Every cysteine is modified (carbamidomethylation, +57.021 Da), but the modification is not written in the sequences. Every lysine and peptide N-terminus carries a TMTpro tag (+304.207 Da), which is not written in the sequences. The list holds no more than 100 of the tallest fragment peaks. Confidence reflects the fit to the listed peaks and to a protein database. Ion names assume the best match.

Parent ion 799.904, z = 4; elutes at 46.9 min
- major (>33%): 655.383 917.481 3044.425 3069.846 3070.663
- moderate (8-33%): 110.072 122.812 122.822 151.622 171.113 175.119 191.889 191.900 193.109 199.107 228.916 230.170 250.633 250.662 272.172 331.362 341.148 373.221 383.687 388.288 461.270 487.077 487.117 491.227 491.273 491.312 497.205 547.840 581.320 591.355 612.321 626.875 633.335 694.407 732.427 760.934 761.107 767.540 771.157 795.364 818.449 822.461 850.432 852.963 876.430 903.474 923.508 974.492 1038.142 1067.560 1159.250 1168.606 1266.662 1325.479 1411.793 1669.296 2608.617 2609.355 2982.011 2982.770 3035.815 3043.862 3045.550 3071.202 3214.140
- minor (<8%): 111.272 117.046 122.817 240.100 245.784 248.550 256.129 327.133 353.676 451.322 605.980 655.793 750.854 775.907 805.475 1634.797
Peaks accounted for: Imm-H (110.072) | y1 (175.119) | internal-PTG (256.129) | y2 (272.172) | internal-PGGD (327.133) | y3 (373.221) | b4++ (547.840) | y5 (581.320) | b5++ (591.355) | b6++ (626.875) | y13++ (633.335) | b7++ (655.383) | y6 (694.407) | b9++ (732.427) | b10++ (760.934) | b11++ (818.449) | y8 (822.461) | b12-H3PO4++ (852.963) | b13-H3PO4++ (917.481) | y9 (923.508) | y11 (1067.560) | y12 (1168.606)
Candidate peptides:
#1 EKVESAGPGGDS(ph)EPTGSTGALAHTPR, 99%
Modified residues: phosphorylation on S12
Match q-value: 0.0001
Source protein: Histone-lysine N-methyltransferase 2B (Kmt2b, O08550)

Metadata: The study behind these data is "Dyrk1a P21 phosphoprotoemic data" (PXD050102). The biological source of the sample is Mus musculus. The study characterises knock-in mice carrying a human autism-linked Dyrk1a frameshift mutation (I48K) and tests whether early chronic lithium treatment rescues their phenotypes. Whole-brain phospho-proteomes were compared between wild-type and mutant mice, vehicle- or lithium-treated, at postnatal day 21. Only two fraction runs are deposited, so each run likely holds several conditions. The sample: material: whole brain; time: postnatal day 21; extract: phosphopeptide immunoaffinity enrichment. The peptides come from proteins digested with trypsin. The measurements used Orbitrap Fusion as the mass spectrometer and HCD for fragmentation.